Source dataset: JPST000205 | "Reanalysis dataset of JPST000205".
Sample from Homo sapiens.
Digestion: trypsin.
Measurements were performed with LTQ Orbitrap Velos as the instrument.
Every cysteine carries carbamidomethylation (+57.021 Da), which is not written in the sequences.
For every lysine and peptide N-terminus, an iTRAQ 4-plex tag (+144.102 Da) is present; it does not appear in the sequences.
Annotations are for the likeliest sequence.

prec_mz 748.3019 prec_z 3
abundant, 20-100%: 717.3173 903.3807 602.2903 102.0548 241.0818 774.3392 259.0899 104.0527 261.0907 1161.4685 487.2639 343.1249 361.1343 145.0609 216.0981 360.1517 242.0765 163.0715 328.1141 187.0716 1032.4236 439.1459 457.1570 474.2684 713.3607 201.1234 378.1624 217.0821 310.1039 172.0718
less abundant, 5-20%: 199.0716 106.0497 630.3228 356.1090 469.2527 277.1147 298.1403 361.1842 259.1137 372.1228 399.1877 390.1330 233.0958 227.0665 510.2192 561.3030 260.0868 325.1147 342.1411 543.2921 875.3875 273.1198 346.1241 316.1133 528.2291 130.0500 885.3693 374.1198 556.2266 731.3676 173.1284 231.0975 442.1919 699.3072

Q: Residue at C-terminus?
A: Serine, symbol S.

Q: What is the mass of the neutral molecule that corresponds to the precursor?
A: 2241.884 Da [(m/z − 1.00728) × 3].

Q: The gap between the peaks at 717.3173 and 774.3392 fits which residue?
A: The residue matching the gap of 57.0219 is glycine (G), residue mass 57.0215.

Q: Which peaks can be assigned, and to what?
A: 106.0497 [y1+]; 163.0715 [y2+]; 277.1147 [y3+]; 378.1624 [y4+]; 487.2639 [b4+]; 602.2903 [b5+]; 717.3173 [b6+]; 774.3392 [b7+]; 903.3807 [b8+]; 1032.4236 [b9+]; 1161.4685 [b10+]; 145.0609 [y2-H2O+]; 260.0868 [y3-NH3+]; 360.1517 [y4-H2O+]; 361.1343 [y4-NH3+]; 469.2527 [b4-H2O+]; 699.3072 [b6-H2O+]; 885.3693 [b8-H2O+]; 875.3875 [a8+]; 172.0718 [NG internal]; 173.1284 [TV-CO internal]; 187.0716 [GE internal]; 199.0716 [TD-H2O internal]; 201.1234 [TV internal]; 216.0981 [TN internal]; 217.0821 [TD internal]; 233.0958 [EM-CO internal]; 261.0907 [EM internal]; 273.1198 [TNG internal]; 316.1133 [GEE internal]; 328.1141 [EDT-H2O internal]; 346.1241 [EDT internal]; 356.1090 [EED-H2O internal]; 372.1228 [EEM-H2O internal]; 374.1198 [EED internal]; 390.1330 [EEM internal]; 102.0548 [imm E]; 104.0527 [imm M]

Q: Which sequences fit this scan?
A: {"SGPTDDGEEEMEEDTVTNGS": "99%"}

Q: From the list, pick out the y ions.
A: y1, y2, y3 and y4.

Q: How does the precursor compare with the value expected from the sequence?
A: The expected m/z is 748.3014, making the error +0.6 ppm.

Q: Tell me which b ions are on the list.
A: b4, b5, b6, b7, b8, b9 and b10.